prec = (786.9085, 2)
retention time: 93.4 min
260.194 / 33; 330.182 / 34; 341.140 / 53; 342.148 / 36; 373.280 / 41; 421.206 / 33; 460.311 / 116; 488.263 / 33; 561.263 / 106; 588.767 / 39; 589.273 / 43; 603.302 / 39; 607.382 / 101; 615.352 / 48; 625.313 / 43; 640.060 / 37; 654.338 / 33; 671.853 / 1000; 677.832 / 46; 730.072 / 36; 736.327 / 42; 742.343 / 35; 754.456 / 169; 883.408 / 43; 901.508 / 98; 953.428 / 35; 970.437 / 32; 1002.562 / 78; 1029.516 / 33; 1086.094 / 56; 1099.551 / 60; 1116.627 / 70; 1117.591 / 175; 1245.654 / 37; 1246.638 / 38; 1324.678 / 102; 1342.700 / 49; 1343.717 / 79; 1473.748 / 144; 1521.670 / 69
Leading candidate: VMPQDTFFFSILK
Match confidence: 0.99
PTMs: none | Theoretical neutral mass: 1571.8058 Da | Precursor mass error: -2.1 ppm | Share of listed intensity explained: 64% | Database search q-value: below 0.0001
Assignments:
m/z 260.19: y2
m/z 373.28: y3
m/z 460.31: y4
m/z 607.38: y5
m/z 754.46: y6
m/z 901.51: y7
m/z 1002.56: y8
m/z 1117.59: y9
m/z 1245.65: y10
m/z 1342.70: y11
m/z 671.85: y11++
m/z 1473.75: y12
m/z 1324.68: y11-H2O
m/z 736.33: internal-PQDTFF

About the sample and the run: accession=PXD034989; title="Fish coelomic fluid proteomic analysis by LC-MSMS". Cleaved with trypsin. Spectra were acquired on timsTOF Pro.